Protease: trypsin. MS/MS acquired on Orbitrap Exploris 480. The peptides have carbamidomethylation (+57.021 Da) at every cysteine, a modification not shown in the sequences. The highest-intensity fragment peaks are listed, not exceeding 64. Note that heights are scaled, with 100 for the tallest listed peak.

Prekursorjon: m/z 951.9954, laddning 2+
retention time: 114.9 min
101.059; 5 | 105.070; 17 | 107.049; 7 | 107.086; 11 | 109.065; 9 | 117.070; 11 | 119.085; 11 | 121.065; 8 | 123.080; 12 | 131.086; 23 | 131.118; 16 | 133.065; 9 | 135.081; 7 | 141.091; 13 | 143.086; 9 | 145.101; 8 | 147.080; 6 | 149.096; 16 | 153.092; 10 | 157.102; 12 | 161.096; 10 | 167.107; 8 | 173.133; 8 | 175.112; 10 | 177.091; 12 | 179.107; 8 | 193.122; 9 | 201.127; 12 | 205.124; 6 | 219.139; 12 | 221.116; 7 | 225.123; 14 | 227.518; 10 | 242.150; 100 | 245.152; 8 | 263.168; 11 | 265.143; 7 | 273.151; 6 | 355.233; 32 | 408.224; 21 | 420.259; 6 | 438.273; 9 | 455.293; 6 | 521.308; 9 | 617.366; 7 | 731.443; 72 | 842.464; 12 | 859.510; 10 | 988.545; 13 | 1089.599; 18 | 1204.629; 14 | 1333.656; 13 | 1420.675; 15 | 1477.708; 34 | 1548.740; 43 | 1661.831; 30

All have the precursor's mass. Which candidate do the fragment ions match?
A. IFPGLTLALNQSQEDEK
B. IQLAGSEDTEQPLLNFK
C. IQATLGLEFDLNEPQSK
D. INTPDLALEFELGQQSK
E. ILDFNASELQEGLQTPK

IQLAGSEDTEQPLLNFK, labeled B. Compare the matched b and y ions: 0 for A, 14 for B, 2 for C, 0 for D and 0 for E.

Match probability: 99%
Fragment ions: 242.15 b2 | 731.44 y6 | 1548.74 y14 | 1477.71 y13 | 355.23 b3 | 1661.83 y15 | 408.22 y3 | 1089.60 y9 | 1420.68 y12 | 1204.63 y10 | 225.12 b2-NH3 | 988.55 y8 | 1333.66 y11 | 842.46 y7-NH3 | 859.51 y7 | 521.31 y4 | 438.27 internal-PLLN | 617.37 y5-NH3